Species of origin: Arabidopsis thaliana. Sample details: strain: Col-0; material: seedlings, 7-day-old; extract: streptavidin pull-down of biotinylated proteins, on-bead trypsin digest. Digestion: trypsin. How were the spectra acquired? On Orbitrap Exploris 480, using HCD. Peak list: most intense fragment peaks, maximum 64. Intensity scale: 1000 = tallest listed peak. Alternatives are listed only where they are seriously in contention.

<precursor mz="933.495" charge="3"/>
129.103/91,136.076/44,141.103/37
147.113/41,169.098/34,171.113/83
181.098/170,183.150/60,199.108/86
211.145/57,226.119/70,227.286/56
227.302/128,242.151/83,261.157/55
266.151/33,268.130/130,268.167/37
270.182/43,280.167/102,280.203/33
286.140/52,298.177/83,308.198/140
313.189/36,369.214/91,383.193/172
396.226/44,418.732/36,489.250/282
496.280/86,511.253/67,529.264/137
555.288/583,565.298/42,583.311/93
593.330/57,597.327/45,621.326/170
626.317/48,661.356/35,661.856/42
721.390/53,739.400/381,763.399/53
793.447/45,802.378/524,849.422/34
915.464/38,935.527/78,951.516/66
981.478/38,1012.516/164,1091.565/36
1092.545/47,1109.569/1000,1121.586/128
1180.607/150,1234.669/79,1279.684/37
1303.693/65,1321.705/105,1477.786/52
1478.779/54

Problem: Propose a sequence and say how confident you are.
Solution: IGAATN[+0.9840]PIPVADISPTVAPPIPSEPMNK, probability 0.99

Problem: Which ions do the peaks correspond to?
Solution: y1-H2O 129.10, AP-CO internal 141.10, y1 147.11, AP internal 169.10, b2 171.11, PT-H2O internal 181.10, PI-CO internal 183.15, PT internal 199.11, PI internal 211.15, b3 242.15, y2 261.16, APP internal 266.15, PVA internal 268.17, ISP-H2O internal 280.17, VAD internal 286.14, ISP internal 298.18, PIP internal 308.20, b4 313.19, PTVA internal 369.21, PVAD internal 383.19, b5-H2O 396.23, y4 489.25, PVADI internal 496.28, b6-H2O 511.25, b6 529.26, y10^2 555.29, PVADIS internal 583.31, PIPVAD internal 593.33, PPIPSE internal 621.33, b7 626.32, b8-H2O 721.39, b8 739.40, y7 802.38, y8 915.46, b10 935.53, y9 1012.52, y10-H2O 1091.57, y10-NH3 1092.55, y10 1109.57, b12 1121.59, y11 1180.61, b13 1234.67, y12 1279.68, b14-H2O 1303.69, b14 1321.71, y14 1477.79, y14 isotope 1478.78

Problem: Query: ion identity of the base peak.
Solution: The ion y10 gives the peak at m/z 1109.569; it corresponds to the last 10 residues (PPIPSEPMNK), charge 1+.

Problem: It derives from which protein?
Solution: tRNA (guanine(37)-N1)-methyltransferase (AT9943_LOCUS13765, A0A7G2ERT9), residues 612 to 639 (shared; other genes: 2).

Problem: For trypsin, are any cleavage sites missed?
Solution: No missed cleavages.

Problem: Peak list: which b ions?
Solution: b2, b3, b4, b6, b7, b8, b10, b12, b13 and b14.